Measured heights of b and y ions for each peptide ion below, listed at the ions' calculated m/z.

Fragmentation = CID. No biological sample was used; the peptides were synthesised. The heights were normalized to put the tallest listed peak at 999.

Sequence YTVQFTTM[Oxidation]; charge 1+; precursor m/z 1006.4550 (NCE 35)
515.217,999(y4) 639.314,946(b5)
643.276,894(y5) 740.361,666(b6)
841.409,648(b7) 742.344,561(y6)
492.245,228(b4) 368.149,140(y3)
843.392,35(y7) 364.187,18(b3)

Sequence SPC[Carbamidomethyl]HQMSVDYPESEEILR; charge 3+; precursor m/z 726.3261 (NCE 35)
486.753,999(y8++) 972.500,829(y8)
603.239,460(b10++) 1205.471,330(b10)
521.708,240(b9++) 568.285,190(y9++)
746.404,190(y6) 1042.408,160(b9)
875.447,140(y7) 824.324,110(b14++)
651.766,100(b11++) 1001.930,80(b17++)
1135.563,80(y9) 530.330,70(y4)
659.372,70(y5) 716.287,70(b12++)
927.381,70(b8) 1250.590,70(y10)
464.194,60(b8++) 741.281,60(b6)
888.846,50(b15++) 945.388,50(b16++)
675.333,40(y11++) 759.803,40(b13++)
288.203,30(y2) 401.287,30(y3)
828.313,30(b7) 414.660,20(b7++)
482.182,20(b4) 610.240,20(b5)
625.799,20(y10++) 371.144,10(b6++)

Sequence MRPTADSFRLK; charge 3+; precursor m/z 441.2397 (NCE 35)
325.703,999(y5++) 672.313,599(b6)
588.303,320(b10++) 517.785,220(y9++)
531.761,200(b9++) 557.286,200(b5)
563.366,200(y4) 650.398,200(y5)
385.202,170(b3) 416.298,140(y3)
288.149,130(b2) 383.216,130(y6++)
595.836,120(y10++) 765.425,100(y6)
486.249,90(b4) 336.660,70(b6++)
279.147,50(b5++) 147.113,40(y1)
282.187,40(y4++) 380.176,40(b7++)
418.735,40(y7++) 906.414,40(b8)
759.345,30(b7) 130.602,20(y2++)
260.197,20(y2) 469.259,20(y8++)
836.462,20(y7) 243.628,10(b4++)

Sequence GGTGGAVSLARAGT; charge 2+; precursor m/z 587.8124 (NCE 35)
675.378,999(y7) 528.283,549(b13++)
475.262,490(y5) 774.447,450(y8)
500.246,370(b7) 404.225,320(y4)
927.501,310(b11) 464.254,180(b11++)
771.400,140(b10) 700.362,120(b9)
401.178,90(b6) 845.484,90(y9)
902.505,80(y10) 998.538,70(b12)
530.791,40(y12++) 559.302,40(y13++)
959.527,40(y11) 248.124,30(y3)
451.756,20(y10++) 480.267,20(y11++)
1055.559,20(b13) 216.098,10(b3)
330.141,10(b5)